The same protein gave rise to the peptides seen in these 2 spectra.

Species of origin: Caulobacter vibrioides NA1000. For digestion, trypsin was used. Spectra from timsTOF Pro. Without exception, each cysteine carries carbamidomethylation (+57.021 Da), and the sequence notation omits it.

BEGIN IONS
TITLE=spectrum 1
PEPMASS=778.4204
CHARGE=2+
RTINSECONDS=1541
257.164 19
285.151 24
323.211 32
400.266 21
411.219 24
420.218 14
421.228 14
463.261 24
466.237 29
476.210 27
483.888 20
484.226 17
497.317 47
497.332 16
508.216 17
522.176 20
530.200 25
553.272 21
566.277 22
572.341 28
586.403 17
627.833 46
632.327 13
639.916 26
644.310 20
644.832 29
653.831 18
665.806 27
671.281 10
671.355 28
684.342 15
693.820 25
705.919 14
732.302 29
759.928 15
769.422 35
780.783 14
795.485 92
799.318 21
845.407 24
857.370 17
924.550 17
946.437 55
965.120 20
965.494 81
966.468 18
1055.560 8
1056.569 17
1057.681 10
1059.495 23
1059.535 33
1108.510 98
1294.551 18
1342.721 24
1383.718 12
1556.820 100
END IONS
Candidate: TLSAQMEGQLPPKR
Match probability: 99%
Peak identities:
y3	400.27
y4	497.32
y11++	627.83
y12++	671.36
precursor-H2O++	769.42
y7	795.49
b9	946.44
y9	1055.56
b10	1059.50

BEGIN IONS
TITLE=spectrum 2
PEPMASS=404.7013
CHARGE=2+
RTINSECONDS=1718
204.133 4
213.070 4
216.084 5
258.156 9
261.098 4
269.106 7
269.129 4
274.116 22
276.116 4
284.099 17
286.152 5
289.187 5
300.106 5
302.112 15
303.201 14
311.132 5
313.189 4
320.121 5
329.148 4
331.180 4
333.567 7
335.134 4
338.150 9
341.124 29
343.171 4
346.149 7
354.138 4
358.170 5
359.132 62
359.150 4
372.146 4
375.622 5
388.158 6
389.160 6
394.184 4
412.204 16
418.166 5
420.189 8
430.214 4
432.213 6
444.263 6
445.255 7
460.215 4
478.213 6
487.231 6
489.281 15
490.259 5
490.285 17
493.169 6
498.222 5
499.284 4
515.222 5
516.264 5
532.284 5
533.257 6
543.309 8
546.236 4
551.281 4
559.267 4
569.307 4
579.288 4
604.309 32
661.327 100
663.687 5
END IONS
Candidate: FGDWVGK
Match probability: 99%
Peak identities:
y2	204.13
b3-H2O	302.11
y3	303.20
b3	320.12
int. GDW	359.13
y4	489.28
y5	604.31
y6	661.33

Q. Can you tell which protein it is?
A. Peptidase, M16 family (CCNA_02721, A0A0H3CCX1).

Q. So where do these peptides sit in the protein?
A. TLSAQMEGQLPPKR (222-235), FGDWVGK (286-292).

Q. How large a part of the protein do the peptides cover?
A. They cover 2% of the protein, 21 of its 976 residues.